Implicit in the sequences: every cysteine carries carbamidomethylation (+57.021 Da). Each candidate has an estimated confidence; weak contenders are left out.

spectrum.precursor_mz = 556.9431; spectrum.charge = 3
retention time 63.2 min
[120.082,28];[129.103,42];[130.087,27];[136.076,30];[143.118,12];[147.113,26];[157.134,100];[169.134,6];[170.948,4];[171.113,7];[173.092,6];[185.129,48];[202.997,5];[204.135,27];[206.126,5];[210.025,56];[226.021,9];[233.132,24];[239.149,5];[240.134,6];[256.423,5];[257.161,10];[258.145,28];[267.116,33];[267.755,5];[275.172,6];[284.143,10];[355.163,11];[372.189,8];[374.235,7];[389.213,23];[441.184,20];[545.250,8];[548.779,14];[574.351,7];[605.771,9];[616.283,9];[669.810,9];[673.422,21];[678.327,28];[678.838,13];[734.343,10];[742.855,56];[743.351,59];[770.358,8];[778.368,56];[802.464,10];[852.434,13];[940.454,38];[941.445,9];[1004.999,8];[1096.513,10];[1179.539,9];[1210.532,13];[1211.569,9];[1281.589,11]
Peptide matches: {"LAECVRPSGFYNQK": "very high"}
Modified residues: only the fixed ones | Intensity explained: 61% | Cleavages seen: 8 of 13 | Neutral mass: 1667.807 Da | Order not shown by the fragments: C4-V5, P7-Y11
What each peak is: 147.113 (y1+), 275.172 (y2+), 389.213 (y3+), 940.454 (y8+), 548.779 (y9++), 678.327 (y11++), 742.855 (y12++), 778.368 (y13++), 185.129 (b2+), 129.103 (y1-H2O+), 130.087 (y1-NH3+), 257.161 (y2-H2O+), 258.145 (y2-NH3+), 372.189 (y3-NH3+), 669.810 (y11-NH3++), 734.343 (y12-NH3++), 157.134 (a2+), 545.250 (internal ECVR), 120.082 (immonium F), 136.076 (immonium Y), 743.351 (y12++ M+1)

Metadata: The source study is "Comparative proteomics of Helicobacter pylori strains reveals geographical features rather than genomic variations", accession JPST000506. The sample: organism: Helicobacter pylori. Digestion of the proteins employed trypsin.